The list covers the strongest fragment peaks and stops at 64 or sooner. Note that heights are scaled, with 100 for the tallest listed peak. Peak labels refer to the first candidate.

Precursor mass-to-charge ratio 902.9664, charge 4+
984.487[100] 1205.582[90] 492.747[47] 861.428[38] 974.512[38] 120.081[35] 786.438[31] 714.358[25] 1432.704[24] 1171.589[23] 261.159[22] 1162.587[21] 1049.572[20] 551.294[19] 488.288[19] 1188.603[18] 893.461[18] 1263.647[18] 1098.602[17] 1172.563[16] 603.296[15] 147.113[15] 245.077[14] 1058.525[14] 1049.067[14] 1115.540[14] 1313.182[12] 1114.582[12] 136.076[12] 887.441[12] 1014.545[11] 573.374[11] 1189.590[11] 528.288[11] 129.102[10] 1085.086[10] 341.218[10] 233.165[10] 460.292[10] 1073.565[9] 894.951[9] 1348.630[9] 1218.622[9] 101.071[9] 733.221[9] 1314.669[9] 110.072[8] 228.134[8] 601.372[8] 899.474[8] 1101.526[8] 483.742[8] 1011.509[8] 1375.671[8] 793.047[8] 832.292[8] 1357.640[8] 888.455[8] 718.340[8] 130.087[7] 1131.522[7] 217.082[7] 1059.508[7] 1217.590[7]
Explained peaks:
y4 528.29
y8 887.44
y9 +P 984.49
y9²⁺ 492.75
b21²⁺ 1171.59
b23²⁺ +IA 1263.65
b24²⁺ +V 1313.18
y9-H2O²⁺ 483.74
b16-NH3²⁺ 888.46
b21-H2O²⁺ 1162.59
imm. Q 101.07
imm. F 120.08
Proposed sequence: ENADPRPAVQFSNLPRIDFSSIAVPGTSNPQQR (about even, 60%)
Further peaks fit a co-eluting peptide: DEEDEDVLFYTFQR/2 at m/z 903.40, with b2 245.08, y4 551.29, y5 714.36, b6 733.22, b7 832.29, y6 861.43, y7 974.51

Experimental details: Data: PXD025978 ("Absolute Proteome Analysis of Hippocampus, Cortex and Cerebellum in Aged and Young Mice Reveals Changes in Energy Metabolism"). Biological source: Mus musculus. Conditions of this sample: strain: C57BL/10J; extract: SDS lysate, MED FASP LysC and trypsin digest. Protein digestion was performed with trypsin. MS instrument: Q Exactive HF | fragmentation: HCD.